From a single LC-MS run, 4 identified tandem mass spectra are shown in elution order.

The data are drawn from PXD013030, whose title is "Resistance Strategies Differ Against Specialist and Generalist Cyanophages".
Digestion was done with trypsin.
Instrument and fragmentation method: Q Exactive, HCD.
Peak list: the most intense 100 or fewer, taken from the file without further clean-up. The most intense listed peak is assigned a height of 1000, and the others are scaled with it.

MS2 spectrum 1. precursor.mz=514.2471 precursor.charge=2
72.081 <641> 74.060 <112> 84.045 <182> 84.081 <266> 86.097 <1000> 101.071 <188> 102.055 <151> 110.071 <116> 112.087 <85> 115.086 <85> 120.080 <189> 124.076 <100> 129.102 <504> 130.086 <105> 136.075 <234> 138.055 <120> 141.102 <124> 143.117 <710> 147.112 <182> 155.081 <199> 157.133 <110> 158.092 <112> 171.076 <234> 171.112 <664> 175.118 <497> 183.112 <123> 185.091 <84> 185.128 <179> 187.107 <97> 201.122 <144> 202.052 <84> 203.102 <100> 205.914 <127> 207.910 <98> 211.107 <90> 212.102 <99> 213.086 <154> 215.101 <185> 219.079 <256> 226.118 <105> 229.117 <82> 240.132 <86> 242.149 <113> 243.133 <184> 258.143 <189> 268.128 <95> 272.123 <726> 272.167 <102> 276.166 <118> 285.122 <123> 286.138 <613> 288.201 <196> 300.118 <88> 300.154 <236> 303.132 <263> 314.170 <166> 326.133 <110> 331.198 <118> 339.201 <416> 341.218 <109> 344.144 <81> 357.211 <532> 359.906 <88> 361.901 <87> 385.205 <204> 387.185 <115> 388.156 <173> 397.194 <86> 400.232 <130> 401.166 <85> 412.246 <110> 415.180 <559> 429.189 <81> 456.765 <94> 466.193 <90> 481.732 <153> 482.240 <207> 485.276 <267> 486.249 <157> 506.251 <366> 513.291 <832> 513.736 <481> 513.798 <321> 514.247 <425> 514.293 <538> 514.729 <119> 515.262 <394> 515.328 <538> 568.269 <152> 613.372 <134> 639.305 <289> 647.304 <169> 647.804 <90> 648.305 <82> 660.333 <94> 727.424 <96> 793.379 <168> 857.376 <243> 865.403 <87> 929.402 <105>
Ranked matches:
1. AVAM[+15.9949]AYETR	0.99
Formula: C43H70N12O15S | Precursor error: -0.8 ppm | Share of listed intensity explained: 23% | Bonds covered: 6 of 8 | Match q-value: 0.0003 | Order taken from the database: A1-V2, Y6-E7
Peak labels:
mz,ion
143.117,a2
171.112,b2
72.081,immonium V
175.118,y1
514.247,p(2+)
639.305,y5
857.376,y7
136.075,immonium Y
84.045,immonium E-18
793.379,y7-64
568.269,y4
102.055,immonium E
276.166,y2
242.149,b3
74.060,immonium T
158.092,y1-17
397.194,y7-64(2+)
112.087,immonium R-17
429.189,y7(2+)

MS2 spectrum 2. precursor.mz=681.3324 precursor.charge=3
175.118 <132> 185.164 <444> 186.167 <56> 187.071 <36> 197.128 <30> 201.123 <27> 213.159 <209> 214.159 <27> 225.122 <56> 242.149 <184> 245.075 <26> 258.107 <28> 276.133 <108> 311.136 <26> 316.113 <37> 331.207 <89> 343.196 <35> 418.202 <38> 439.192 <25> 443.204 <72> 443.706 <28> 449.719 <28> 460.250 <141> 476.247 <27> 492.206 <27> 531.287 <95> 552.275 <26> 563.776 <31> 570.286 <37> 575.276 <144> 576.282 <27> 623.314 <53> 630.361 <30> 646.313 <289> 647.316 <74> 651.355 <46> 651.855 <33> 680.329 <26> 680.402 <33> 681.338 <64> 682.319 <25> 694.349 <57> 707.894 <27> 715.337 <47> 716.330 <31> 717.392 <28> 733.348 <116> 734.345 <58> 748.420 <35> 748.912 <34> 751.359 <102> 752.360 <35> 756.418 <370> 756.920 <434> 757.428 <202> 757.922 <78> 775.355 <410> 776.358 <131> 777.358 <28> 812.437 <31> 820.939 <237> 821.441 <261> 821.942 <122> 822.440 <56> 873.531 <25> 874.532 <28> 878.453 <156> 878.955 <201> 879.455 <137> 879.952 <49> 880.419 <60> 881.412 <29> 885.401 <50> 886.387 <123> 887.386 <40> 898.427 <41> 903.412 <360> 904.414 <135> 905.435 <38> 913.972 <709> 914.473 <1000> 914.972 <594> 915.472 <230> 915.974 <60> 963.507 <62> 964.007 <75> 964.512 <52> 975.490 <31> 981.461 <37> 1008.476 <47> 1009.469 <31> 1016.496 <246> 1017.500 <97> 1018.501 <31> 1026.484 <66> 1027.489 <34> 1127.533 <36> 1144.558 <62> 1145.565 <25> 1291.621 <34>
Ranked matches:
1. LQTASSYFQLQEADEGVR	0.99
Formula: C88H136N24O32 | Precursor error: +0.1 ppm | Share of listed intensity explained: 34% | Bonds covered: 12 of 17 | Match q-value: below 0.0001 | Order taken from the database: L1-Q2, A4-Y7, G16-V17
Peak labels:
mz,ion
775.355,y7
903.412,y8
646.313,y6
1016.496,y9
242.149,b2
575.276,y5
460.250,y4
904.414,y8 13C
175.118,y1
776.358,y7 13C
886.387,y8-17
733.348,b7-18
751.359,b7
1017.500,y9 13C
331.207,y3
647.316,y6 13C
443.204,y8-18(2+)
1026.484,b9
1144.558,y10
880.419,b8-18
734.345,b7-18 13C
225.122,b2-17
885.401,y8-18
1008.476,b9-18
898.427,b8
887.386,y8-17 13C
570.286,b6-18
316.113,int EAD
1127.533,y10-17
752.360,b7 13C
343.196,b3
1291.621,y11
1027.489,b9 13C
563.776,y10-18(2+)
1018.501,y9 13C2
777.358,y7 13C2
443.706,y8-18(2+) 13C
576.282,y5 13C
552.275,int YFQL
1145.565,y10 13C

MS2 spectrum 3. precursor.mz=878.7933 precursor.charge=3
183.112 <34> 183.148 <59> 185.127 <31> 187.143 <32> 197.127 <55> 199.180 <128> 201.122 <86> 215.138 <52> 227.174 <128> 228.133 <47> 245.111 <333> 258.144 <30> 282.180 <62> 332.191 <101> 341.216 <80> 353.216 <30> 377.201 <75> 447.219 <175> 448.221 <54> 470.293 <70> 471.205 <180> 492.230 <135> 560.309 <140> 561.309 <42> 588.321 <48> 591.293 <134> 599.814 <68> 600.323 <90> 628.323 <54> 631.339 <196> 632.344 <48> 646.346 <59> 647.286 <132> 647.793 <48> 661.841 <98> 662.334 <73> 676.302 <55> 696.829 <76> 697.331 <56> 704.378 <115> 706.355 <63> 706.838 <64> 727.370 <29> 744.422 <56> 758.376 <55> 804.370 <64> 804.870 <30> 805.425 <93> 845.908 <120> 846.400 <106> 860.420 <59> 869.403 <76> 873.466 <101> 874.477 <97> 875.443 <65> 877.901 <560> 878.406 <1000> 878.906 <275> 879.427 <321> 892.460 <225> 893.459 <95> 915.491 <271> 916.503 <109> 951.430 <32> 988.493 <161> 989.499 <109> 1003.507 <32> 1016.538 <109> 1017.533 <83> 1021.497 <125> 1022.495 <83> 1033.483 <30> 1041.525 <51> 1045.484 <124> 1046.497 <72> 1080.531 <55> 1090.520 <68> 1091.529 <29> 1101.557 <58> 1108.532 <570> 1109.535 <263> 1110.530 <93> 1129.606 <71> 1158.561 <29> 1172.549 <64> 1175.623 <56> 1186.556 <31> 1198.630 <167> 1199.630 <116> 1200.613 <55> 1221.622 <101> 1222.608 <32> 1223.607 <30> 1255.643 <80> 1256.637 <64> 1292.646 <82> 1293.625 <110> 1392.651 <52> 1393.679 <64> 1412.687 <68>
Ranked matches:
1. RDFDAAFQQVDVLLTPTAPSPAFK	0.90
Formula: C121H184N30O36 | Precursor error: +3.5 ppm | Share of listed intensity explained: 10% | Bonds covered: 9 of 23 | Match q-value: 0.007 | Order taken from the database: R1-A6, F7-Q8, Q9-D11, P16-A18, P19-P21, A22-K24
Peak labels:
mz,ion
915.491,y9
647.286,b11(2+)
1016.538,y10
1017.533,y10 13C
696.829,b12(2+)
1129.606,y11
646.346,y6
860.420,b15(2+)
697.331,b12(2+) 13C
676.302,b6
1392.651,b12
647.793,b11(2+) 13C
183.112,y3(2+)
951.430,b8

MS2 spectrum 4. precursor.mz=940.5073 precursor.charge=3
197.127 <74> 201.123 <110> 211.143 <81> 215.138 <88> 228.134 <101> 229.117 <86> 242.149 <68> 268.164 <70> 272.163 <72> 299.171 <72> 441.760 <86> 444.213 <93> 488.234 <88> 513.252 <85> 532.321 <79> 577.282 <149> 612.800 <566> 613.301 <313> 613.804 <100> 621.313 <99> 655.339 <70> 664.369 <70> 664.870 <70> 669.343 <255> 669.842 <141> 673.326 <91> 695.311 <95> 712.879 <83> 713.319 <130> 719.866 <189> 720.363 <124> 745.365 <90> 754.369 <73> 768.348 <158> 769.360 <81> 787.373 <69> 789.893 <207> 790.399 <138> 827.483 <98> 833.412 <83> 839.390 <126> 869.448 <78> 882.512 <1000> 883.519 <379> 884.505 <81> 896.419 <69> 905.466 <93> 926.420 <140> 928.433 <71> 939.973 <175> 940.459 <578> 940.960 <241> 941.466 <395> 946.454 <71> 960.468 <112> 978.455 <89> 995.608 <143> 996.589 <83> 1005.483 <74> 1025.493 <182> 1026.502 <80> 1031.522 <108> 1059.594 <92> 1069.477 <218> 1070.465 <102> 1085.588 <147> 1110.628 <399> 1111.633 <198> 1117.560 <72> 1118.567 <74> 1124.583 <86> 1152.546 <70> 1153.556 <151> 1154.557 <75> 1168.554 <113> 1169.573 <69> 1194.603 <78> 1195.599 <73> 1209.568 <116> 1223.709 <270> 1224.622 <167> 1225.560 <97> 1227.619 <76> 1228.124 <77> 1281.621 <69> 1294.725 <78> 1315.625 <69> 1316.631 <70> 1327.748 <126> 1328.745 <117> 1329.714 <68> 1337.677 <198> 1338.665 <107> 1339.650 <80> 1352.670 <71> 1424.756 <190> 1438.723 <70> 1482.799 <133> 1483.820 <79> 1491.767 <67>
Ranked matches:
1. RGEPVNDSAVQAITSALDIPVQLGGGVR	0.90
Formula: C120H203N37O41 | Precursor error: +2.3 ppm | Share of listed intensity explained: 48% | Bonds covered: 11 of 27 | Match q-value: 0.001 | Order taken from the database: R1-A9, P20-R28
Peak labels:
mz,ion
882.512,y9
612.800,b12(2+)
1110.628,y11
883.519,y9 13C
613.301,b12(2+) 13C
1223.709,y12
669.343,b13(2+)
789.893,b16-18(2+)
1111.633,y11 13C
1337.677,b13
719.866,b14(2+)
1025.493,b10
1153.556,b11
577.282,b11(2+)
995.608,y10
669.842,b13(2+) 13C
926.420,b9
790.399,b16-18(2+) 13C
720.363,b14(2+) 13C
201.123,int LD-28
228.134,int VQ
613.804,b12(2+) 13C2
215.138,int IT
441.760,y9(2+)
229.117,int LD
513.252,b10(2+)
211.143,int IP
1026.502,b10 13C
1294.725,y13
1154.557,b11 13C
197.127,int PV
754.369,b15-18(2+)
299.171,int AVQ
1438.723,b14
242.149,int QL